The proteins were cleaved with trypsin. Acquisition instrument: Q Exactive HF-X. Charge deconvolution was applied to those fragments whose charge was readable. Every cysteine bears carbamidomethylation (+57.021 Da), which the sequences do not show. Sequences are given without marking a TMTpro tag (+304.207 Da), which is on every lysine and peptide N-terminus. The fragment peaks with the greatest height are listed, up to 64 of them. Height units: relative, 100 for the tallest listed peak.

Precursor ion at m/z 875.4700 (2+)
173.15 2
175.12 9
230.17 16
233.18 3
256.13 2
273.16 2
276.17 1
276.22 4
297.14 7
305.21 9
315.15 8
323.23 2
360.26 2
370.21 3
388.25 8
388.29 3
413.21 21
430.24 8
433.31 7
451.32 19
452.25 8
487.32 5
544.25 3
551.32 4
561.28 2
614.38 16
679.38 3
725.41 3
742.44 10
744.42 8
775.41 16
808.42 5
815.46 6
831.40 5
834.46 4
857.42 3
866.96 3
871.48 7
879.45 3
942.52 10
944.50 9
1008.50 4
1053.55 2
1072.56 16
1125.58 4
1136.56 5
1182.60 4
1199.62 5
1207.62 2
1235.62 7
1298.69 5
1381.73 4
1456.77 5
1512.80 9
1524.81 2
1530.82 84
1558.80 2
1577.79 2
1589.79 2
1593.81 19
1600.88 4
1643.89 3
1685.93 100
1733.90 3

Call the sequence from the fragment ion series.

Precursor m/z = 875.4700, charge = 2+, neutral mass = 1748.925 Da.

y series from the C-terminal end, starting value H2O + H+ (19.018):
y1 451.32: +432.30 = K(+304.21)
y2 614.38: +163.06 = Y
y3 742.44: +128.06 = Q
y4 871.48: +129.04 = E
y5 942.52: +71.04 = A
y7 1199.62: +257.10 = a gap that may be A + W, or C(+57.02) + P, or E + Q (this step gives no order)
y8 1298.69: +99.07 = V
Remaining mass between the last y ion and MH+: 451.24 = M(+15.99) with the terminal +304.21

b ions read from the N-terminal end; the starting point is a proton (1.007):
b1 452.25: +451.24 = M(+15.99) with the terminal +304.21
b2 551.32: +99.07 = V
b3 679.38: +128.06 = Q
b4 808.42: +129.04 = E
b5 879.45: +71.03 = A
b6 1008.50: +129.05 = E
b7 1136.56: +128.06 = Q
From the final b ion to the whole peptide (MH+ minus water): 595.36 = a gap that may be K(+304.21) + Y (this step gives no order)

The matching sequence is M(ox)VQEAEQYK, which has a calculated mass of 1748.926 Da.

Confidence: secure, 99%
Peak labels: 305.21 tag ion, 433.31 y_1-H2O, 451.32 y_1, 452.25 b_1, 487.32 b_2-CH4SO, 551.32 b_2, 614.38 y_2, 679.38 b_3, 725.41 y_3-NH3, 742.44 y_3, 744.42 b_4-CH4SO, 808.42 b_4, 815.46 b_5-CH4SO, 866.96 prec-NH3(2+), 871.48 y_4, 879.45 b_5, 942.52 y_5, 944.50 b_6-CH4SO, 1008.50 b_6, 1053.55 y_6-H2O, 1072.56 b_7-CH4SO, 1136.56 b_7, 1182.60 y_7-NH3, 1199.62 y_7, 1235.62 b_8-CH4SO, 1298.69 y_8